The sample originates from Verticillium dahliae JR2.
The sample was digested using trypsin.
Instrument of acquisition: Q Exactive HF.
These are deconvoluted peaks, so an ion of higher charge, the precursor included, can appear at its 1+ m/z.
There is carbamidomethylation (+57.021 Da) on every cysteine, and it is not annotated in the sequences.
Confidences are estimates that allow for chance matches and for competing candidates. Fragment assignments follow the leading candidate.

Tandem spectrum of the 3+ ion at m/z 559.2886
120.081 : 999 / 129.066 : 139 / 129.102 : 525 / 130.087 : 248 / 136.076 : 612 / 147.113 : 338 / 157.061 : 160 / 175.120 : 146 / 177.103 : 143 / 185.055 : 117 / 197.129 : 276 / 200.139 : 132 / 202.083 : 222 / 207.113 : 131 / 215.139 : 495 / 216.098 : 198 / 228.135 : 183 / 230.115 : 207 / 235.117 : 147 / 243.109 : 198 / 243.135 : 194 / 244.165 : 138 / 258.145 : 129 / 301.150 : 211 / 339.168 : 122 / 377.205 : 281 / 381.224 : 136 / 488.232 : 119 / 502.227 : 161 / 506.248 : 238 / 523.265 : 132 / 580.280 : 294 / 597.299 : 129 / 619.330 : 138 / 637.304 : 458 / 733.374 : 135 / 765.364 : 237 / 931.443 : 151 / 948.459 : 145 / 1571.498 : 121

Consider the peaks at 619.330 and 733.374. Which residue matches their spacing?
The residue matching the gap of 114.044 is asparagine (N), residue mass 114.043.

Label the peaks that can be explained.
y1-H2O at 129.102, y1 at 147.113, y3 at 377.205, y1-NH3 at 130.087, y4 at 506.248, b2 at 202.083, int TQA at 301.150, b5 at 502.227, y8-NH3 at 931.443, y8 at 948.459, y5 at 619.330, y6 at 733.374, y2-H2O at 258.145, b6-H2O at 597.299, y4-H2O at 488.232, b2-NH3 at 185.055

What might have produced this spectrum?
SNTQALINTNIETEK
Probability: 99%
Other contenders: none found

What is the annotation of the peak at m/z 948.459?
You are looking at y8 at m/z 948.459, which corresponds to the last 8 residues (NTNIETEK), charge 1+.

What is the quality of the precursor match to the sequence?
The computed m/z is 559.2881; the error is therefore +0.9 ppm.

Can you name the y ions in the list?
y1, y3, y4, y5, y6 and y8.